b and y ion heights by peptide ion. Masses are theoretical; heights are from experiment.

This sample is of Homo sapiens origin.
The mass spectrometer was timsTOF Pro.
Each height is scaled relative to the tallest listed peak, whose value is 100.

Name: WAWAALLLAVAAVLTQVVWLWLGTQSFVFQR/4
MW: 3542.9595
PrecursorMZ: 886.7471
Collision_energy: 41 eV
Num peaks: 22
258.124 80 b2+
303.178 14 y2+
444.203 100 b3+
450.246 44 y3+
456.240 31 y7++
515.240 69 b4+
535.275 42 y9++
549.314 17 y4+
586.277 48 b5+
591.817 69 y10++
696.383 32 y5+
699.361 15 b6+
741.399 45 y12++
783.415 63 y6+
812.445 48 b7+
911.473 35 y7+
925.529 45 b8+
996.567 55 b9+
1069.542 83 y9+
1166.672 14 b11+
1182.627 14 y10+
1237.709 93 b12+

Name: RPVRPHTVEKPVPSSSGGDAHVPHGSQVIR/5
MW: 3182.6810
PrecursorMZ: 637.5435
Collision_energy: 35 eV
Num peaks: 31
372.225 19 b6++
398.725 71 y7++
422.749 34 b7++
447.251 71 y8++
472.283 17 b8++
496.785 42 y9++
509.331 74 b4+
515.330 19 y4+
536.804 65 b9++
600.833 30 y11++
600.852 42 b10++
602.362 45 y5+
649.378 32 b11++
659.383 96 y6+
698.912 81 b12++
715.368 36 y14++
743.442 35 b6+
747.439 50 b13++
758.884 53 y15++
796.442 17 y7+
802.400 49 y16++
834.471 7 b15++
845.916 45 y17++
893.495 100 y8+
894.443 42 y18++
992.503 14 y20++
992.522 47 b19++
992.564 63 y9+
1072.601 14 b9+
1129.623 15 y10+
1429.729 17 y14+

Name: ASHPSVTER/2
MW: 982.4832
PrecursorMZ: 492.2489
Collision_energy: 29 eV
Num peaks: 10
296.135 10 b3+
304.162 7 y2+
405.209 12 y3+
504.278 8 y4+
579.289 9 b6+
591.310 19 y5+
680.336 4 b7+
688.362 100 y6+
825.421 9 y7+
912.453 4 y8+

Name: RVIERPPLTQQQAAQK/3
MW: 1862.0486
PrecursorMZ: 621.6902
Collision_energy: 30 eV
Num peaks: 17
275.171 38 y2+
327.706 54 b5++
346.208 25 y3+
369.261 100 b3+
481.301 86 b8++
498.303 10 b4+
531.825 87 b9++
556.807 44 y10++
659.883 79 b11++
673.363 68 y6+
683.383 55 y12++
723.912 77 b12++
759.431 54 b13++
794.950 75 b14++
804.447 54 y14++
858.979 69 b15++
902.469 33 y8+

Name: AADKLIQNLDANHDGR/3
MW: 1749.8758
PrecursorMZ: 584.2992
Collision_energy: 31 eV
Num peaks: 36
232.140 15 y2+
242.617 21 y4++
258.108 45 b3+
299.638 41 y5++
335.157 53 y6++
347.167 41 y3+
370.719 42 b7++
386.203 61 b4+
392.670 43 y7++
427.740 25 b8++
449.212 40 y8++
484.226 97 y4+
484.282 35 b9++
499.287 100 b5+
506.234 28 y9++
541.796 26 b10++
570.263 66 y10++
598.269 79 y5+
612.372 44 b6+
626.805 56 y11++
669.306 97 y6+
683.347 56 y12++
702.865 11 b13++
740.430 47 b7+
747.395 34 y13++
784.333 96 y7+
804.908 5 y14++
840.427 31 y15++
854.473 31 b8+
897.417 34 y8+
967.557 14 b9+
1011.460 39 y9+
1082.584 5 b10+
1139.519 21 y10+
1252.603 22 y11+
1267.664 6 b12+